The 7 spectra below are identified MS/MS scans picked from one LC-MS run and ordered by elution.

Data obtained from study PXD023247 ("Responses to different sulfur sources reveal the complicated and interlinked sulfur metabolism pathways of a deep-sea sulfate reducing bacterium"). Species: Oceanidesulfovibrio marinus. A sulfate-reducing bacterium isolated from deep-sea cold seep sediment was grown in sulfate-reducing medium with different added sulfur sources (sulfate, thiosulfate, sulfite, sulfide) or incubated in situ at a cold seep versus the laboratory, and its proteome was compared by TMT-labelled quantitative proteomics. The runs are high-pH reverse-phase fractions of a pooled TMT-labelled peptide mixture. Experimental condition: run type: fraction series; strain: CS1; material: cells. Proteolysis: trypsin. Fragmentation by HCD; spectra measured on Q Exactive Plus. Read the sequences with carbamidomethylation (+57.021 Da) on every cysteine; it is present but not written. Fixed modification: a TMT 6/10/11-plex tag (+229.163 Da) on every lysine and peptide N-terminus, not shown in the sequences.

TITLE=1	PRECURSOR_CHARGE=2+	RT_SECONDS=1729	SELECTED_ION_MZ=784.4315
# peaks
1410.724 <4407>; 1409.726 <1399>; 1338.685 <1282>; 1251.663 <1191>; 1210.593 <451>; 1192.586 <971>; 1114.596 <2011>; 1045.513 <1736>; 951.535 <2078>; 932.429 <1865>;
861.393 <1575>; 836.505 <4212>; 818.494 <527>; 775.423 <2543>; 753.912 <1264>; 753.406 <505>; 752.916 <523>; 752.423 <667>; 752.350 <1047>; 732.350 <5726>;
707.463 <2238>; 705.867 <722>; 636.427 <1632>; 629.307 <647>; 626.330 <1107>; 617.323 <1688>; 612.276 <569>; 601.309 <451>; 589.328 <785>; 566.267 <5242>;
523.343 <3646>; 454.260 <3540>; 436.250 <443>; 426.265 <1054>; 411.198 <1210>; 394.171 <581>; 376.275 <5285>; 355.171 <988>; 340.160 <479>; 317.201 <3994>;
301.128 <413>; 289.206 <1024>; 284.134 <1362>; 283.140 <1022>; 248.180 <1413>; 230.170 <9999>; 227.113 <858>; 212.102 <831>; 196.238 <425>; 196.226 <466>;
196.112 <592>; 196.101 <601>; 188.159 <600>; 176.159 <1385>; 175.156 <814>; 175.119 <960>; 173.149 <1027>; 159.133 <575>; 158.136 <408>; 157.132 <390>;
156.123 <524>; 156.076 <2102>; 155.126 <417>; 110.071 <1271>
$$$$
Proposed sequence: SHYDEALFK
Posterior probability: 99%
Modified residues: only the fixed ones | Explained intensity: 61% | Bonds covered: 8 of 8 | Order taken from the database: none
Annotated peaks: Imm-H = 110.071, cleaved tag = 230.170, a1 = 289.206, int(HY) = 301.128, b1 = 317.201, y1 = 376.275, a2 = 426.265, b2-H2O = 436.250, b2 = 454.260, y2 = 523.343, a3 = 589.328, b3 = 617.323, y8^2 = 626.330, y3 = 636.427, y4 = 707.463, b4 = 732.350, parent-H2O^2 = 775.423, y5-H2O = 818.494, y5 = 836.505, b5 = 861.393, b6 = 932.429, y6 = 951.535, b7 = 1045.513, y7 = 1114.596, b8 = 1192.586, y8 = 1251.663

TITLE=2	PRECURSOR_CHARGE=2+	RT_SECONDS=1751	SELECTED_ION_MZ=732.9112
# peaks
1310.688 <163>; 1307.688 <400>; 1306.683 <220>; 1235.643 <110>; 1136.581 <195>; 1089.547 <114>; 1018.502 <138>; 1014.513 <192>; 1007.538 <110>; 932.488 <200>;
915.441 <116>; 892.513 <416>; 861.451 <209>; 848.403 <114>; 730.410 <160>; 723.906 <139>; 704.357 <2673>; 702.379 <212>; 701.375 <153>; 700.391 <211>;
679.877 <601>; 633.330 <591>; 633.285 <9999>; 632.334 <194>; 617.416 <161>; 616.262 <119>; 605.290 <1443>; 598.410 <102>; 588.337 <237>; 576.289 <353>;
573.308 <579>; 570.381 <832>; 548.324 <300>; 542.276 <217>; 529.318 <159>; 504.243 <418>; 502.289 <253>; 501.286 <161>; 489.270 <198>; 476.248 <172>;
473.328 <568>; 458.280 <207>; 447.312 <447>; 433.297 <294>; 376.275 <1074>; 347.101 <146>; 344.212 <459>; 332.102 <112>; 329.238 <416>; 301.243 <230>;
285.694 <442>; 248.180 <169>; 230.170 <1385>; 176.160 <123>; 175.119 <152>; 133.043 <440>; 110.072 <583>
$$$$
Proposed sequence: VEDSGMGIAK
Posterior probability: 90%
Modified residues: only the fixed ones | Explained intensity: 19% | Bonds covered: 6 of 9 | Order taken from the database: S4-M6, G7-I8
Annotated peaks: cleaved tag = 230.170, a1 = 301.243, b1 = 329.238, y1 = 376.275, y2 = 447.312, b2 = 458.280, b3 = 573.308, y4 = 617.416, parent-H2O^2 = 723.906, b6 = 848.403, y7 = 892.513, y8 = 1007.538, b8 = 1018.502, b9 = 1089.547, y9 = 1136.581
Probably co-isolated: MQVNTM[Oxidation]DCQGCGNCADICPPK (4+, m/z 733.33): y2 = 473.328, b2 = 489.270, y3 = 570.381, b3 = 588.337, b4 = 702.379, y4 = 730.410

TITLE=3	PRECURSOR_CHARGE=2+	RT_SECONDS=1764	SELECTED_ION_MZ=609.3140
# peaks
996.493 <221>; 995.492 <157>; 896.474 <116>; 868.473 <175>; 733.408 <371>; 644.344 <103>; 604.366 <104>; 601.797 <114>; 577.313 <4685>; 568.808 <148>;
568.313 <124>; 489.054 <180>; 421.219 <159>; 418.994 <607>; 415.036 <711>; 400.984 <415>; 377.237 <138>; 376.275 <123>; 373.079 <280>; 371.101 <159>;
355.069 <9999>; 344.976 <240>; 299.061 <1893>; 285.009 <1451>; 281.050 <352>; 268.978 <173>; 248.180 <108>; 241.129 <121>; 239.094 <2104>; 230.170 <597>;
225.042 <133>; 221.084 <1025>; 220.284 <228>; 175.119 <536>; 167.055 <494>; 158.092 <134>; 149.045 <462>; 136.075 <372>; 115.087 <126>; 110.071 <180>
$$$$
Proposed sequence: FLNEYM[Oxidation]R
Posterior probability: 90%
Modified residues: oxidation on M6 | Explained intensity: 25% | Bonds covered: 5 of 6 | Protein match: Glycosyltransferase family 2 protein (DQK91_07770, A0A6P1ZHG8) | Protein's organism: Oceanidesulfovibrio marinus | Order taken from the database: L2-N3
Annotated peaks: Imm-Y = 136.075, y1-NH3 = 158.092, y1 = 175.119, cleaved tag = 230.170, b1 = 377.237, y3-CH4SO = 421.219, parent-CH4SO^2 = 577.313, b3 = 604.366, b4 = 733.408, a5 = 868.473, b5 = 896.474

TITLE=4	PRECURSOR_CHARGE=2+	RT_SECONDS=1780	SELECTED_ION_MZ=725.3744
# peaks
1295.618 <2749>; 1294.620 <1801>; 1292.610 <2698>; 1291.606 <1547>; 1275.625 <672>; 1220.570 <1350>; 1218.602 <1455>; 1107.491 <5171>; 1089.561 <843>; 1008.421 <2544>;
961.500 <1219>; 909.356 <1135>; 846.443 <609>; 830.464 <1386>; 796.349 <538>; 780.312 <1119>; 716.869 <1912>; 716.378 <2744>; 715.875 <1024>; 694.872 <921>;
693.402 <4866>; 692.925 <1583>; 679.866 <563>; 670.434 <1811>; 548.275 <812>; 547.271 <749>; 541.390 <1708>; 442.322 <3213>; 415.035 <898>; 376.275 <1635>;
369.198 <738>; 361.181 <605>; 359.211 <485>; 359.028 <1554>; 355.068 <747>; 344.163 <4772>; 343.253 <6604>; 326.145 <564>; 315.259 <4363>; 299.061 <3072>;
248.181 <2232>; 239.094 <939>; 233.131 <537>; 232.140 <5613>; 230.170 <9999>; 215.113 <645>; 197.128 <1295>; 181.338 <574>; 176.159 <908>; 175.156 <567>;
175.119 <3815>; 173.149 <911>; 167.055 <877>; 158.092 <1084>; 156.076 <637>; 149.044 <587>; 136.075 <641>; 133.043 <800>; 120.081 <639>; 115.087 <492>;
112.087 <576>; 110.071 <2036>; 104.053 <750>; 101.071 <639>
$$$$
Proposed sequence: IVVECMQEGR
Posterior probability: 99%
Modified residues: only the fixed ones | Explained intensity: 51% | Bonds covered: 9 of 9 | Order taken from the database: none
Annotated peaks: Imm-Q = 101.071, Imm-M = 104.053, Imm-R-NH3 = 112.087, Imm-C(cam) = 133.043, y1-NH3 = 158.092, y1 = 175.119, y2-NH3 = 215.113, cleaved tag = 230.170, y2 = 232.140, a1 = 315.259, b1 = 343.253, y3 = 361.181, b2 = 442.322, b3 = 541.390, b4 = 670.434, y6 = 780.312, b5 = 830.464, y7 = 909.356, b6 = 961.500, y8 = 1008.421, b7 = 1089.561, y9 = 1107.491, b8 = 1218.602, b9 = 1275.625

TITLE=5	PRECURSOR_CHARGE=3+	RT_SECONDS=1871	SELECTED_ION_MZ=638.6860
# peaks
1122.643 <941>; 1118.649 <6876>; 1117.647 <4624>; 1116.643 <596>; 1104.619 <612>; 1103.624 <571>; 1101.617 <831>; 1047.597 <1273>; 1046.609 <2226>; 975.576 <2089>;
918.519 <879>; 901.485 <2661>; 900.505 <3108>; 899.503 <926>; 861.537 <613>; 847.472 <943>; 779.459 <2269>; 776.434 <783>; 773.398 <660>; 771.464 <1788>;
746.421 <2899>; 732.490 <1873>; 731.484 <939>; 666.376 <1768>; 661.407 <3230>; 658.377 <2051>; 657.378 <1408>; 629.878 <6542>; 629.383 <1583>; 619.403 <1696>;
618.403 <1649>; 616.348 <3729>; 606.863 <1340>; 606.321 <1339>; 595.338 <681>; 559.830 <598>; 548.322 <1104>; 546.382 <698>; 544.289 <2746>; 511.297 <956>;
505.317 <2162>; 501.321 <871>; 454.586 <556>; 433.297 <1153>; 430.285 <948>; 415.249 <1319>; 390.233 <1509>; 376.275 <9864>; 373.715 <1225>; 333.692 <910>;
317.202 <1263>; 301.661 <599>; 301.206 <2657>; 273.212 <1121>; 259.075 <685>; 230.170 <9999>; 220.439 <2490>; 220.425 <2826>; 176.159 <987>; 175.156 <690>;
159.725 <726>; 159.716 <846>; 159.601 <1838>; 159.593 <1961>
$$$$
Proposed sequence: HDIAILEM[Oxidation]PSEGK
Posterior probability: 99%
Modified residues: oxidation on M8 | Explained intensity: 27% | Bonds covered: 7 of 12 | Protein match: Trypsin-like peptidase domain-containing protein (DQK91_21055, A0A6P1ZCA3) | Protein's organism: Oceanidesulfovibrio marinus | Order taken from the database: H1-I3, L6-E7, P9-E11
Annotated peaks: cleaved tag = 230.170, b4^2 = 333.692, y5^2 = 373.715, y1 = 376.275, b5^2 = 390.233, y2 = 433.297, b7^2 = 511.297, b3 = 595.338, b4 = 666.376, y5 = 746.421, b5 = 779.459, b8-CH4SO = 1104.619
Probably co-isolated: SIADLGDK (2+, m/z 638.88): b2 = 430.285, b3 = 501.321, y3 = 548.322, b4 = 616.348, y4 = 661.407, y5 = 776.434, y6 = 847.472, b7 = 901.485

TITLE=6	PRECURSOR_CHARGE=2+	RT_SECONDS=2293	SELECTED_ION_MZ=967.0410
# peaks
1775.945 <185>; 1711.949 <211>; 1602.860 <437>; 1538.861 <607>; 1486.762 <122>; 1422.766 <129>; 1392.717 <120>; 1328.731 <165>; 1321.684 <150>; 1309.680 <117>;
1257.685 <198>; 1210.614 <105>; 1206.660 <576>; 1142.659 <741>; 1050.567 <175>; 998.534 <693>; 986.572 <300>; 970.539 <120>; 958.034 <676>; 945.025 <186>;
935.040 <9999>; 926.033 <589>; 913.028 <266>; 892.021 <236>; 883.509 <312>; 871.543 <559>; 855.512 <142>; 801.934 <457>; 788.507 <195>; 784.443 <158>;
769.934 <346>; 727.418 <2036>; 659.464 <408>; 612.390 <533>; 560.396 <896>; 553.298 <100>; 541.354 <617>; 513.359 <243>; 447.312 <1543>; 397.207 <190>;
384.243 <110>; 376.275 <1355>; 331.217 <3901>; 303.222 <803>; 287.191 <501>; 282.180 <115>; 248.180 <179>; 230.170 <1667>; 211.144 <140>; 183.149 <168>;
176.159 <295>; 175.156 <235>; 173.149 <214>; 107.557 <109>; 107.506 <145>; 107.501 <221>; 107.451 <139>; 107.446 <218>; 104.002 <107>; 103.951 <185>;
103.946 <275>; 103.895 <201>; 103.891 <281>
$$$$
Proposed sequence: TPIADGVDM[Oxidation]EVIAK
Posterior probability: 99%
Modified residues: oxidation on M9 | Explained intensity: 86% | Bonds covered: 12 of 13 | Protein match: ATP-dependent zinc metalloprotease FtsH (ftsH, A0ABX6NET4) | Protein's organism: Oceanidesulfovibrio marinus | Order taken from the database: P2-I3
Annotated peaks: int(PI-CO) = 183.149, int(PI) = 211.144, cleaved tag = 230.170, int(PIA) = 282.180, a1 = 303.222, b1 = 331.217, y1 = 376.275, int(PIAD) = 397.207, y2 = 447.312, a3 = 513.359, b3 = 541.354, int(PIADGV) = 553.298, y3 = 560.396, b4 = 612.390, y4 = 659.464, b5 = 727.418, y13-CH4SO^2 = 769.934, b6 = 784.443, y5 = 788.507, y13^2 = 801.934, a7 = 855.512, y6-CH4SO = 871.543, b7 = 883.509, parent-CH4SO^2 = 935.040, parent-H2O^2 = 958.034, a8 = 970.539, y7-CH4SO = 986.572, b8 = 998.534, y7 = 1050.567, y9-CH4SO = 1142.659, y9 = 1206.660, b10-CH4SO = 1210.614, y10-CH4SO = 1257.685, b11-CH4SO = 1309.680, y10 = 1321.684, y11-CH4SO = 1328.731, y11 = 1392.717, b12-CH4SO = 1422.766, b12 = 1486.762, y13-CH4SO = 1538.861, y13 = 1602.860

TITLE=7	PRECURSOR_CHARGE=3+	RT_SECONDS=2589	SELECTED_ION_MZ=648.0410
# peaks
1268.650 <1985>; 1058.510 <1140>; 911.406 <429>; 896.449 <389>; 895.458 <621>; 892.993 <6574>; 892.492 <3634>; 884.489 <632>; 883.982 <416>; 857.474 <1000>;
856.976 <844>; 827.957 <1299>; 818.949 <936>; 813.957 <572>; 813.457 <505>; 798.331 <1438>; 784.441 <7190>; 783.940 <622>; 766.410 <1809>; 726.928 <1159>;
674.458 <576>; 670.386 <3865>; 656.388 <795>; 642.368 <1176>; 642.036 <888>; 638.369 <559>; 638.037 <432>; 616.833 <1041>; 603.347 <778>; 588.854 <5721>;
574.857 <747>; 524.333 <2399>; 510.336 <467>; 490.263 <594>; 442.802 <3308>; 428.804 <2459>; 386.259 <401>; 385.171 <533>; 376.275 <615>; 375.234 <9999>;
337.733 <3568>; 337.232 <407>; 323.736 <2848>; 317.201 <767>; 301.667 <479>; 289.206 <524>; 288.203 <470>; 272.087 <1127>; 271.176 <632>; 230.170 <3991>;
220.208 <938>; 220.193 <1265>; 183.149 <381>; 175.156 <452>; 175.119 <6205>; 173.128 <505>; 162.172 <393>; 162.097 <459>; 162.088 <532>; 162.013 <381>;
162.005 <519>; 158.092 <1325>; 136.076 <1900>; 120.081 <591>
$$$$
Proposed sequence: SKPIYEYIDSLR
Posterior probability: 99%
Modified residues: only the fixed ones | Explained intensity: 66% | Bonds covered: 11 of 11 | Order taken from the database: none
Annotated peaks: Imm-Y = 136.076, y1-NH3 = 158.092, y1 = 175.119, cleaved tag = 230.170, y2-NH3 = 271.176, y2 = 288.203, a1 = 289.206, b1 = 317.201, b2^2 = 337.733, y3 = 375.234, b3^2 = 386.259, b4^2 = 442.802, y4 = 490.263, b5^2 = 524.333, b6^2 = 588.854, y5 = 603.347, parent-H2O^3 = 642.036, parent-NH3^3 = 642.368, b7^2 = 670.386, b2 = 674.458, b8^2 = 726.928, y6 = 766.410, b9^2 = 784.441, y11^2 = 813.457, y11^2 M+1 = 813.957, b10-H2O^2 = 818.949, b10^2 = 827.957, y7 = 895.458, y8 = 1058.510, y10 = 1268.650